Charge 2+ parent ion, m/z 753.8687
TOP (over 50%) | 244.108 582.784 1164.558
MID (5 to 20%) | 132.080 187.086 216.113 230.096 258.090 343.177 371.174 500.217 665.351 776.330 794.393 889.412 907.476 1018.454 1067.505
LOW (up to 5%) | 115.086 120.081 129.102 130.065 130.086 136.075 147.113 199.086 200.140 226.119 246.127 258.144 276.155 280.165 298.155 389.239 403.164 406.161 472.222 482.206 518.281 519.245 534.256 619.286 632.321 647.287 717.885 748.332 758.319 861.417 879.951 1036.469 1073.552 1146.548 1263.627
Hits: {"GWVPC(+57.02)LEFELEK": "very strong"}
Formula: C70H103N15O20S
Precursor error: +0.3 ppm
Share of listed intensity explained: 88%
Order taken from the database: G1-W2
Labelled peaks: imm F (120.081) | y1-H2O (129.102) | y1-NH3 (130.086) | y1 (147.113) | a2 (216.113) | internal-PC(+57.02)-CO (230.096) | b2 (244.108) | internal-PC(+57.02) (258.090) | y2-H2O (258.144) | y2 (276.155) | b3 (343.177) | internal-PC(+57.02)L (371.174) | y3 (389.239) | internal-C(+57.02)LE (403.164) | internal-EFE (406.161) | internal-PC(+57.02)LE (500.217) | y4 (518.281) | internal-LEFE (519.245) | y8^2 (534.256) | y9^2 (582.784) | y10^2 (632.321) | internal-PC(+57.02)LEF (647.287) | y5 (665.351) | internal-PC(+57.02)LEFE (776.330) | y6 (794.393) | y7 (907.476) | y8 (1067.505) | y9-H2O (1146.548) | y9 (1164.558) | y10 (1263.627)

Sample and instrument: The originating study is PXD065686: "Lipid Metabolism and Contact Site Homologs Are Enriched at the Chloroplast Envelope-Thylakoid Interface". The sample originates from Lathyrus oleraceus. Proteolysis: trypsin. The peptides were measured on Orbitrap Eclipse.